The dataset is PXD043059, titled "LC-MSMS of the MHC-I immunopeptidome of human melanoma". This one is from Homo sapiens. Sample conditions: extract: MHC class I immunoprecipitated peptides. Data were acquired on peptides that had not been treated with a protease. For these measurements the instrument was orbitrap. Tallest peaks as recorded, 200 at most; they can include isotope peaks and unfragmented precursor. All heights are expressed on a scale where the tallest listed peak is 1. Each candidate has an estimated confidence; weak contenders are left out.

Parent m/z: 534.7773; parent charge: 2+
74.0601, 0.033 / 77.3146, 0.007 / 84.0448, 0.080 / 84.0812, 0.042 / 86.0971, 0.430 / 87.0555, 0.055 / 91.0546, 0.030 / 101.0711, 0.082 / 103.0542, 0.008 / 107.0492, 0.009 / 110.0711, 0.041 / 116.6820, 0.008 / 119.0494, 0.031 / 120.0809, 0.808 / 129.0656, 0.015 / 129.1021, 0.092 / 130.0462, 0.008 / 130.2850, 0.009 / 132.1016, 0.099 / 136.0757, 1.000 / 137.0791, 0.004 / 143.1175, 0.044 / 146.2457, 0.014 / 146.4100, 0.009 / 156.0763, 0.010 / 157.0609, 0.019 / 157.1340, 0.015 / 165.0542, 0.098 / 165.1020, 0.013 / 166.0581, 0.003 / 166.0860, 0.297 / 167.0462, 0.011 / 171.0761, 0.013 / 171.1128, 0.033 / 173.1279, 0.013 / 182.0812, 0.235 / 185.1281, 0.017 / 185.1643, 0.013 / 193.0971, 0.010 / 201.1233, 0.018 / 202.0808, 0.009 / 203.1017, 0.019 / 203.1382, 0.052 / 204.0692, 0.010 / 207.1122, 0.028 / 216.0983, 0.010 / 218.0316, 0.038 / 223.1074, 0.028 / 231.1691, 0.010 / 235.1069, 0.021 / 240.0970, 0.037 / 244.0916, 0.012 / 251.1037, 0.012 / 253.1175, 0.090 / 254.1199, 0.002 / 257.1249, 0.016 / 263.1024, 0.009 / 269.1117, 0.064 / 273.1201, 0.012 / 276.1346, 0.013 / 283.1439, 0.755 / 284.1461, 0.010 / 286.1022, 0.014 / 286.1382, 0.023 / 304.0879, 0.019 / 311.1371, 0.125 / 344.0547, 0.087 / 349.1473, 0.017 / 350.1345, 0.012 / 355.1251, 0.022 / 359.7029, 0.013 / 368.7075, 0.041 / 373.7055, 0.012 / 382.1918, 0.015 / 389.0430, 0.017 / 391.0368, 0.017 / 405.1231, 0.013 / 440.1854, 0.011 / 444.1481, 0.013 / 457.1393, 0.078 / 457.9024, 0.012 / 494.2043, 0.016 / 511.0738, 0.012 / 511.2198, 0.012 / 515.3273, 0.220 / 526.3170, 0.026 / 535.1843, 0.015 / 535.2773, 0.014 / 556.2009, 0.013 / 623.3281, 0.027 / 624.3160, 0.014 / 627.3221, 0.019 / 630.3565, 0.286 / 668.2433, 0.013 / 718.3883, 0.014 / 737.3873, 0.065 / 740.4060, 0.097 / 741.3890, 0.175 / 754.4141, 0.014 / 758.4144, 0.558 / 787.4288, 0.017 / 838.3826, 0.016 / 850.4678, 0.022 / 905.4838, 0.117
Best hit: YFQDGRAVL, very strong
Modified residues: none
Theoretical neutral mass: 1067.5400 Da
Mass error: +0.0 ppm
Intensity explained: 68%
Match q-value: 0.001
Protein match: WD repeat-containing protein 17 (WDR17, Q8IZU2)
Residues: 954-962
Precursor neutral mass: 1067.540 Da
Order not shown by the fragments: G5-A7
Peak annotations:
| m/z | ion |
|---|---|
| 136.0757 | imm(Y) |
| 120.0809 | imm(F) |
| 283.1439 | a2 |
| 758.4144 | y7 |
| 86.0971 | imm(L/I) |
| 630.3565 | y6 |
| 515.3273 | y5 |
| 741.3890 | y7-NH3 |
| 311.1371 | b2 |
| 905.4838 | y8 |
| 132.1016 | y1 |
| 740.4060 | y7-H2O |
| 101.0711 | imm(Q) |
| 84.0448 | imm(Q-NH3) |
| 143.1175 | internal AV-CO |
| 171.1128 | internal AV |
| 838.3826 | b7 |
| 276.1346 | internal FQ |
| 244.0916 | internal QD |
| 231.1691 | y2 |
| 216.0983 | internal QD-CO |
| 284.1461 | a2 iso1 |
| 137.0791 | imm(Y) iso1 |